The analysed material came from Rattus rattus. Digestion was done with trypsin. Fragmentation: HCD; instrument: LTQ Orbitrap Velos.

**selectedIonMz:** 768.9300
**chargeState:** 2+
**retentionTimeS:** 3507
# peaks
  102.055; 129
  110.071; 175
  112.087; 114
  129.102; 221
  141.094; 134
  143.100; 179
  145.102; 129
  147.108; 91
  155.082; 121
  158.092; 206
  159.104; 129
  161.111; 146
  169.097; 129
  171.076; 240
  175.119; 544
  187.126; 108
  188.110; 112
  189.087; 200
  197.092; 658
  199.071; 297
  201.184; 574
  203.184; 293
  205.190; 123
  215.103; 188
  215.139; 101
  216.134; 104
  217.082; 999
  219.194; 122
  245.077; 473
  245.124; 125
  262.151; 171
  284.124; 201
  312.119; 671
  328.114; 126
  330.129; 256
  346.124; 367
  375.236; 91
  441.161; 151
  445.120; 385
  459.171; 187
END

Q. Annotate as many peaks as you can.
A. 175.12 -> y1 | 262.15 -> y2 | 375.24 -> y3 | 215.10 -> b2 | 330.13 -> b3 | 459.17 -> b4 | 158.09 -> y1-17 | 245.12 -> y2-17 | 197.09 -> b2-18 | 312.12 -> b3-18 | 441.16 -> b4-18 | 328.11 -> TDE-18 internal | 346.12 -> TDE internal | 102.06 -> immonium E | 112.09 -> immonium R-17

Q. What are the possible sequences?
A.
1. [Acetyl]-ATDELASK[iTRAQ8plex]LSR, 99%

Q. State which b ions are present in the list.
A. b2, b3 and b4.

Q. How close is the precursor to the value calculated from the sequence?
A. With a calculated m/z of 768.9304, the error comes to -0.5 ppm.

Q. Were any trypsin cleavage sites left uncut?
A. Missed after K8; count 1.

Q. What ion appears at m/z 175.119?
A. For m/z 175.119, the assignment is y1: the last residue (R), charge 1+.